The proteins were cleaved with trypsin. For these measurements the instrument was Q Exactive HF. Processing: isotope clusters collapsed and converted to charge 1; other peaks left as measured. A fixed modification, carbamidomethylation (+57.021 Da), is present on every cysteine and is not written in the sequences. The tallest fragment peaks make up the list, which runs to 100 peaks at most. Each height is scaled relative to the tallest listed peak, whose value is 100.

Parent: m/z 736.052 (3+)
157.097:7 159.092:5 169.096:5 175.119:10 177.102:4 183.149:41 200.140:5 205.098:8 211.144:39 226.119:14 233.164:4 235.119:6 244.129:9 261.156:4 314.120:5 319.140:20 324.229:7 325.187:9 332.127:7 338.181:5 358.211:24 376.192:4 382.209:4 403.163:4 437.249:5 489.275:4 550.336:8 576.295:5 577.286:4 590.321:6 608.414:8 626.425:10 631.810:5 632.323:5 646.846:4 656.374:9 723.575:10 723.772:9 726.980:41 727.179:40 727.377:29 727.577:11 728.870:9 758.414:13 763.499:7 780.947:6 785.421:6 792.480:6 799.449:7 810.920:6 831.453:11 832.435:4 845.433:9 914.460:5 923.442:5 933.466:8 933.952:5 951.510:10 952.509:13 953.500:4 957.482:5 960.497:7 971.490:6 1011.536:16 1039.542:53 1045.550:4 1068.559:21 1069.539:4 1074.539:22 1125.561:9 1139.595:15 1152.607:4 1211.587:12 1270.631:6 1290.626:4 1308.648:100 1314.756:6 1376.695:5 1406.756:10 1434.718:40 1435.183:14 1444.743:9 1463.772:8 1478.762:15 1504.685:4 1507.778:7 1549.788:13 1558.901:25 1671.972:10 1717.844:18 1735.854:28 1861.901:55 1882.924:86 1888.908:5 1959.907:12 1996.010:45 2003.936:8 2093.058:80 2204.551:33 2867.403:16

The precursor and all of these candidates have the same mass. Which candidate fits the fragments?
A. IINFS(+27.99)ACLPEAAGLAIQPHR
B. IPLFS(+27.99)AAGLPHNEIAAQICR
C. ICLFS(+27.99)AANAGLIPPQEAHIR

B - IPLFS(+27.99)AAGLPHNEIAAQICR.

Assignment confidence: 0.90
Identified fragments: y1+ +R = 175.119, y4+ +QIC = 576.295, y7+ +IAA = 831.453, y8+ +E = 960.497, y9+ +N = 1074.539, y10+ +H = 1211.587, y11+ +P = 1308.648, y13+ +GL = 1478.762, y14+ +A = 1549.788, y15++ +A = 810.920, y16+ +S(+27.99) = 1735.854, y17+ +F = 1882.924, y18+ +L = 1996.010, y19+ +P = 2093.058, b2+ +IP = 211.144, b3+ +L = 324.229, b8+ = 785.421, y11-H2O+ = 1290.626, y16-H2O+ = 1717.844, a2+ = 183.149, internal PLF = 358.211